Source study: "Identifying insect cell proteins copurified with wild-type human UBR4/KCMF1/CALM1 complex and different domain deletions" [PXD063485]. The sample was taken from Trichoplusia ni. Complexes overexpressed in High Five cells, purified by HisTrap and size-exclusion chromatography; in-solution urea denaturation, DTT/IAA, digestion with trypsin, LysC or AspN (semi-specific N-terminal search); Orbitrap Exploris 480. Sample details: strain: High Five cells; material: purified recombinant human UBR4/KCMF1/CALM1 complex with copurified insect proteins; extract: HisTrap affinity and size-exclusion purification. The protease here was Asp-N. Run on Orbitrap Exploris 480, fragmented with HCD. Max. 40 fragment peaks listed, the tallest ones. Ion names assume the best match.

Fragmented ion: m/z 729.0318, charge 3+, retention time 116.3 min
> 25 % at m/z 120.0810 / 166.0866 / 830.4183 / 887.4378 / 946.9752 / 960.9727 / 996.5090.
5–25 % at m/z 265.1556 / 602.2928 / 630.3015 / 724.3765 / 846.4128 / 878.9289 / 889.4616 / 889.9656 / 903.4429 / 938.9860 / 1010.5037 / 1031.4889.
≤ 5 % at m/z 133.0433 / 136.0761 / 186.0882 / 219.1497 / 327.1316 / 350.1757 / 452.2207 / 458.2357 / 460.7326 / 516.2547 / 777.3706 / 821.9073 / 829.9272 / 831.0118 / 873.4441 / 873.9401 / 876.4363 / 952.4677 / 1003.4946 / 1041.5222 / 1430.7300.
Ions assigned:
120.0810 → imm F
887.4378 → b16 2+
960.9727 → b17 2+
830.4183 → b15 2+
166.0866 → y1
1031.4889 → b10
1010.5037 → b18 2+
724.3765 → b13 2+
878.9289 → b16-NH3 2+
846.4128 → b8
265.1556 → y2
903.4429 → b9
602.2928 → b6
350.1757 → b7 2+
458.2357 → b4
1041.5222 → y8
327.1316 → internal PDN
821.9073 → b15-NH3 2+
1430.7300 → b13-NH3
952.4677 → b17-NH3 2+
452.2207 → b9 2+
876.4363 → y7-H2O
516.2547 → b10 2+
1003.4946 → a10
186.0882 → internal GQ
Putative IDs:
1. DSVRSGPFGQIFRPDNFVF	near certain
Formula: C101H145N27O28; Theoretical neutral mass: 2184.0752 Da; Precursor mass error: -0.8 ppm; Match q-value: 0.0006; Specificity: one end was not made by the enzyme